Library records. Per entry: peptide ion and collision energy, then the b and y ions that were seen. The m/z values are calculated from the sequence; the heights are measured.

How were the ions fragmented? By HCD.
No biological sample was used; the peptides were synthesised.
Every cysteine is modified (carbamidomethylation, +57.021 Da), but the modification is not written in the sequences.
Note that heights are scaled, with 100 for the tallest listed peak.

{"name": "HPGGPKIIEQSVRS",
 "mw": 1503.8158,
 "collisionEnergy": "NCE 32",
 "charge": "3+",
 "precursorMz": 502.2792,
 "peak_mz": [106.050, 235.119, 262.151, 287.658, 344.200, 349.162, 361.219, 400.742, 409.722, 446.215, 448.251, 465.264, 530.311, 574.310, 576.310, 578.838, 607.349, 635.859, 684.386, 705.353, 818.437, 931.521, 1059.616],
 "RelativeIntensity": [3, 33, 4, 5, 11, 7, 5, 2, 2, 4, 21, 1, 1, 14, 40, 5, 6, 28, 100, 62, 45, 11, 1],
 "assignment": ["y1", "b2", "y2", "b6^2", "b7^2", "b4", "y3", "b8^2", "y7^2", "b5", "y4", "b9^2", "y9^2", "b6", "y5", "y10^2", "y11^2", "y12^2", "y13^2", "y6", "y7", "y8", "y9"]}

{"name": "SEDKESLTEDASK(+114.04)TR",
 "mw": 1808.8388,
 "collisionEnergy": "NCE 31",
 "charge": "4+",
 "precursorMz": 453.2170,
 "peak_mz": [175.119, 217.082, 259.656, 276.167, 303.172, 332.109, 338.643, 338.690, 341.168, 396.204, 445.709, 460.204, 460.725, 510.230, 511.249, 518.305, 531.929, 567.743, 589.246, 603.262, 605.337, 676.278, 676.374, 789.362, 791.401, 890.410, 920.443, 1021.491],
 "RelativeIntensity": [20, 48, 3, 66, 20, 7, 6, 16, 2, 7, 6, 14, 5, 4, 13, 47, 3, 5, 13, 3, 100, 42, 33, 18, 82, 4, 15, 4],
 "assignment": ["y1", "b2", "y3^2", "y2", "y4^2", "b3", "b6^2", "y5^2", "y8^3", "y6^2", "b8^2", "b4", "y7^2", "b9^2", "y8^2", "y3", "y13^3", "b10^2", "b5", "b11^2", "y4", "b6", "y5", "b7", "y6", "b8", "y7", "y8"]}

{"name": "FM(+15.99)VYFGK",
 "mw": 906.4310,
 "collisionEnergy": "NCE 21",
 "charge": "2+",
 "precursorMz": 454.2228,
 "peak_mz": [147.113, 204.134, 295.111, 351.203, 380.689, 394.180, 514.266, 557.243, 613.334, 704.311, 760.370],
 "RelativeIntensity": [13, 11, 42, 11, 7, 13, 30, 5, 100, 2, 27],
 "assignment": ["y1", "y2", "b2", "y3", "y6^2", "b3", "y4", "b4", "y5", "b5", "y6"]}

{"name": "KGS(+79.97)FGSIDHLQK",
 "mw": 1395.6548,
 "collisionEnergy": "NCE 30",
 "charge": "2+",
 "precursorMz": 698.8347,
 "peak_mz": [147.113, 186.124, 275.171, 353.122, 388.255, 505.211, 525.314, 557.212, 561.753, 606.276, 625.782, 634.787, 640.341, 753.425, 757.328, 840.457, 872.355, 897.479, 1009.414, 1044.547, 1122.498, 1211.546, 1268.567],
 "RelativeIntensity": [23, 50, 63, 20, 42, 41, 100, 4, 33, 5, 95, 26, 28, 14, 7, 13, 54, 37, 15, 48, 32, 8, 10],
 "assignment": ["y1", "b2", "y2", "b3", "y3", "b9^2", "y4", "b5", "b10^2", "y10^2", "b11^2", "y11^2", "y5", "y6", "b7", "y7", "b8", "y8", "b9", "y9", "b10", "y10", "y11"]}

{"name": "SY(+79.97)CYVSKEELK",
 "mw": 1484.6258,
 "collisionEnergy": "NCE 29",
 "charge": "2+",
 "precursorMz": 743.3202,
 "peak_mz": [147.113, 260.197, 331.069, 389.239, 491.100, 518.282, 578.289, 613.725, 646.377, 654.163, 670.267, 699.804, 733.409, 753.231, 832.477, 840.263, 995.541, 1097.401, 1155.571, 1226.443, 1339.528],
 "RelativeIntensity": [28, 34, 48, 10, 47, 15, 40, 7, 15, 28, 1, 17, 100, 18, 50, 4, 43, 8, 37, 35, 16],
 "assignment": ["y1", "y2", "b2", "y3", "b3", "y4", "y9^2", "b9^2", "y5", "b4", "b10^2", "y10^2", "y6", "b5", "y7", "b6", "y8", "b8", "y9", "b9", "b10"]}

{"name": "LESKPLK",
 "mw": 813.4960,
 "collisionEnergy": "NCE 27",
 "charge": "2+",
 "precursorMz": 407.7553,
 "peak_mz": [147.113, 243.134, 286.692, 351.213, 357.250, 485.345, 572.377, 668.398, 701.419],
 "RelativeIntensity": [16, 34, 2, 2, 38, 3, 100, 5, 60],
 "assignment": ["y1", "b2", "y5^2", "y6^2", "y3", "y4", "y5", "b6", "y6"]}

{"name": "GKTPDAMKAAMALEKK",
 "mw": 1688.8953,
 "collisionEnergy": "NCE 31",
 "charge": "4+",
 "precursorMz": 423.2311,
 "peak_mz": [138.108, 147.113, 186.124, 259.171, 275.208, 287.171, 294.689, 360.210, 395.728, 397.891, 404.250, 431.247, 450.734, 468.584, 486.253, 495.294, 499.251, 502.267, 517.334, 560.815, 570.288, 587.291, 588.372, 596.333, 653.846, 702.373, 719.412, 790.449, 861.486],
 "RelativeIntensity": [4, 92, 100, 26, 71, 44, 11, 12, 13, 13, 65, 9, 14, 88, 55, 33, 9, 34, 72, 17, 10, 11, 93, 18, 44, 34, 24, 15, 22],
 "assignment": ["y2^2", "y1", "b2", "y4^2", "y2", "b3", "y5^2", "y6^2", "y7^2", "y11^3", "y3", "y8^2", "b9^2", "y13^3", "b10^2", "y9^2", "b5", "y14^3", "y4", "y10^2", "b6", "b12^2", "y5", "y11^2", "y12^2", "y13^2", "y6", "y7", "y8"]}

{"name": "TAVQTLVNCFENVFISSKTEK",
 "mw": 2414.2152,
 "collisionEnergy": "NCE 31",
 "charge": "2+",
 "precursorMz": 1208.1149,
 "peak_mz": [147.113, 173.092, 272.160, 377.203, 400.219, 501.267, 505.298, 592.330, 614.351, 679.362, 713.419, 792.446, 901.443, 939.515, 957.985, 987.493, 1038.583, 1072.538, 1152.626, 1281.668, 1428.737, 1588.768, 1702.811, 1801.879, 1914.963],
 "RelativeIntensity": [7, 34, 24, 28, 21, 34, 14, 28, 24, 100, 14, 45, 10, 79, 10, 14, 24, 14, 34, 24, 28, 28, 86, 41, 7],
 "assignment": ["y1", "b2", "b3", "y3", "b4", "b5", "y4", "y5", "b6", "y6", "b7", "y7", "y15^2", "y8", "y16^2", "b9", "y9", "y18^2", "y10", "y11", "y12", "y13", "y14", "y15", "y16"]}

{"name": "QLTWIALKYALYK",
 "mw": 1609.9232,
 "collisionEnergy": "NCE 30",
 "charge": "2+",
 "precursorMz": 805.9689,
 "peak_mz": [147.113, 242.150, 310.176, 343.198, 423.260, 494.297, 529.277, 541.834, 634.874, 657.361, 685.398, 785.456, 898.540, 969.577, 1082.661, 1188.678, 1268.740, 1369.788],
 "RelativeIntensity": [32, 41, 43, 25, 15, 14, 12, 8, 17, 22, 41, 38, 37, 100, 71, 13, 43, 59],
 "assignment": ["y1", "b2", "y2", "b3", "y3", "y4", "b4", "y9^2", "y10^2", "y5", "y11^2", "y6", "y7", "y8", "y9", "b10", "y10", "y11"]}

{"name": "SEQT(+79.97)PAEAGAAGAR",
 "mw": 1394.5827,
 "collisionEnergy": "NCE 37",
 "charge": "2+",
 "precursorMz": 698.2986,
 "peak_mz": [175.119, 217.082, 246.156, 303.178, 345.140, 374.215, 435.725, 445.252, 502.273, 573.310, 702.353, 773.390, 870.443, 1051.457, 1179.515],
 "RelativeIntensity": [9, 15, 1, 6, 4, 8, 5, 5, 28, 47, 33, 25, 100, 2, 2],
 "assignment": ["y1", "b2", "y2", "y3", "b3", "y4", "y10^2", "y5", "y6", "y7", "y8", "y9", "y10", "y11", "y12"]}

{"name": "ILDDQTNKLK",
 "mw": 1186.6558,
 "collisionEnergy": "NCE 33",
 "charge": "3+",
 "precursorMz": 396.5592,
 "peak_mz": [147.113, 227.175, 260.197, 302.195, 342.202, 366.224, 388.292, 423.738, 481.251, 502.335, 537.793, 603.382, 731.441, 846.468, 928.473, 961.495],
 "RelativeIntensity": [97, 24, 57, 2, 4, 14, 40, 44, 65, 49, 28, 100, 28, 46, 7, 58],
 "assignment": ["y1", "b2", "y2", "y5^2", "b3", "y6^2", "y3", "y7^2", "y8^2", "y4", "y9^2", "y5", "y6", "y7", "b8", "y8"]}

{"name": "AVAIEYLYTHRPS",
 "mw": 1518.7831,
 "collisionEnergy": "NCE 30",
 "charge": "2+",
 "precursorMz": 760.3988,
 "peak_mz": [171.113, 203.103, 242.150, 355.234, 359.204, 380.690, 437.233, 484.277, 496.263, 518.764, 583.285, 597.310, 639.828, 647.340, 659.351, 675.346, 724.880, 873.458, 1036.521, 1165.564, 1278.648, 1317.695, 1349.685],
 "RelativeIntensity": [46, 21, 100, 18, 15, 3, 5, 14, 24, 14, 15, 37, 24, 13, 9, 38, 5, 50, 71, 84, 20, 6, 23],
 "assignment": ["b2", "y2", "b3", "b4", "y3", "y6^2", "y7^2", "b5", "y4", "y8^2", "y9^2", "y5", "y10^2", "b6", "b11^2", "y11^2", "y12^2", "y7", "y8", "y9", "y10", "b11", "y11"]}

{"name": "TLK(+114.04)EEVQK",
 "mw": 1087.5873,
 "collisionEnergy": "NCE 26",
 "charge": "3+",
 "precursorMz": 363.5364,
 "peak_mz": [147.113, 215.139, 229.142, 275.171, 374.240, 437.735, 457.277, 503.282, 632.325],
 "RelativeIntensity": [73, 73, 21, 34, 58, 65, 17, 53, 100],
 "assignment": ["y1", "b2", "b3^2", "y2", "y3", "y6^2", "b3", "y4", "y5"]}

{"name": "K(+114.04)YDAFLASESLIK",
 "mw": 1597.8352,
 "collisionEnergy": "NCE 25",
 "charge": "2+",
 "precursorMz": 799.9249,
 "peak_mz": [147.113, 260.197, 406.208, 460.313, 521.235, 592.273, 676.388, 678.856, 726.872, 739.341, 747.425, 852.425, 860.509, 923.462, 1007.577, 1010.494, 1078.614, 1139.537, 1193.641, 1339.653, 1356.705, 1452.737],
 "RelativeIntensity": [30, 13, 39, 10, 30, 24, 29, 50, 4, 32, 50, 29, 48, 22, 51, 8, 39, 6, 100, 11, 31, 15],
 "assignment": ["y1", "y2", "b2", "y4", "b3", "b4", "y6", "y12^2", "b12^2", "b5", "y7", "b6", "y8", "b7", "y9", "b8", "y10", "b9", "y11", "b11", "y12", "b12"]}